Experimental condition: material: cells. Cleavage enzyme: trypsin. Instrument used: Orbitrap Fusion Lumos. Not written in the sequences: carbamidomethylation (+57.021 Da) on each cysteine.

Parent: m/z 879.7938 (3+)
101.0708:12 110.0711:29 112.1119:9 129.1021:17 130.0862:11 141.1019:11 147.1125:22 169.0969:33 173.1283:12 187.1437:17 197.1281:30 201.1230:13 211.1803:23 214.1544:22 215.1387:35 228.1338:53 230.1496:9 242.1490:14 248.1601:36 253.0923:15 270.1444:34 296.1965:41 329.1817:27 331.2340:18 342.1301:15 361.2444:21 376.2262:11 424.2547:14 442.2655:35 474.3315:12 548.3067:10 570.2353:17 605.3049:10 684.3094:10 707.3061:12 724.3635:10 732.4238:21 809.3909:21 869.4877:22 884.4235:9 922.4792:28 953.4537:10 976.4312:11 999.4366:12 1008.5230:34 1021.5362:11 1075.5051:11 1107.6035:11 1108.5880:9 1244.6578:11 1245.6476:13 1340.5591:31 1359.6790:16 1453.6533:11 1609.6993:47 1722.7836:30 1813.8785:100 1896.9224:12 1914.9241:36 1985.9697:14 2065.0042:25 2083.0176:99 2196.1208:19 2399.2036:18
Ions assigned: 147.1125 [y1]; 248.1601 [y2]; 361.2444 [y3]; 474.3315 [y4]; 1008.5230 [y8]; 1107.6035 [y9]; 1244.6578 [y10]; 1359.6790 [y11]; 1813.8785 [y15]; 1914.9241 [y16]; 1985.9697 [y17]; 2083.0176 [y18]; 2196.1208 [y19]; 215.1387 [b2]; 442.2655 [b4]; 129.1021 [y1-H2O]; 130.0862 [y1-NH3]; 230.1496 [y2-H2O]; 1896.9224 [y16-H2O]; 2065.0042 [y18-H2O]; 197.1281 [b2-H2O]; 296.1965 [b3-H2O]; 424.2547 [b4-H2O]; 187.1437 [a2]; 141.1019 [internal-PA-CO]; 169.0969 [internal-PA]; 173.1283 [internal-TV-CO]; 201.1230 [internal-TV]; 214.1544 [internal-QL-CO]; 228.1338 [internal-VQ]; 242.1490 [internal-QL]; 253.0923 [internal-DH]; 270.1444 [internal-PAT]; 329.1817 [internal-TVQ]; 342.1301 [internal-PDE]; 101.0708 [imm(Q)]; 110.0711 [imm(H)]
Rank 1: LTVQLPATPDEIDHVFEEELLTK (0.99)
Modifications: none
Monoisotopic mass: 2636.3585 Da
Precursor error: +0.4 ppm
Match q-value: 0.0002